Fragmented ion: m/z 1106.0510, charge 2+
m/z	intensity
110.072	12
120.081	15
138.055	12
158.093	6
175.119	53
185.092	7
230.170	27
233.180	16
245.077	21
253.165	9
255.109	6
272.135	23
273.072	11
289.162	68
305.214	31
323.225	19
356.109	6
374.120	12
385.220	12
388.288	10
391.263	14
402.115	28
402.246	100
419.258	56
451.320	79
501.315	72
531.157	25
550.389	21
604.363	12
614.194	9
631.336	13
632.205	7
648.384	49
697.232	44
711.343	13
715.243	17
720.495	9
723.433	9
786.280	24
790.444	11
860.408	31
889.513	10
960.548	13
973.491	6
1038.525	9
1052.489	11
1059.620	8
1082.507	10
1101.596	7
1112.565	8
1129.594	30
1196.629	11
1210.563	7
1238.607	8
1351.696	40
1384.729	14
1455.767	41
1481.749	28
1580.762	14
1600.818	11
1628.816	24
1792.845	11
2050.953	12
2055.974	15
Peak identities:
175.119  y1+
289.162  y2+
402.246  y3+
501.315  y4+
648.384  y5+
1082.507  y8+
1238.607  y9+
1351.696  y10+
1580.762  y12+
1792.845  y14+
419.258  b1+
631.336  b3+
860.408  b5+
973.491  b6+
1129.594  b7+
158.093  y1-NH3+
272.135  y2-NH3+
385.220  y3-NH3+
1112.565  b7-NH3+
391.263  a1+
1101.596  a7+
711.343  int PDNDIR
120.081  imm F
305.214  whole tag
Leading candidate: (+304.21)-NPDNDIRPWC(+47.98)FVLNR
Confidence: 85%
Also possible: none in contention
Modified residues: a TMTpro tag on the N-terminus and trioxidation on C10
Formula: C90[13C]7H148N26[15N]2O29S
Share of listed intensity explained: 50%
Bond coverage: 10 of 14
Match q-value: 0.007
Species: Homo sapiens
Observed mass: 2210.087 Da
Order not shown by the fragments: P2-D3, N4-D5, P8-C10

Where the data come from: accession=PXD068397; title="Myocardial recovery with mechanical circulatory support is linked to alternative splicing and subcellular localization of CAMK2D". Sample organism: Homo sapiens. Digestion: trypsin. The spectra were recorded on Q Exactive HF-X. Fragment peaks have been charge-reduced to 1+ wherever their charge could be determined.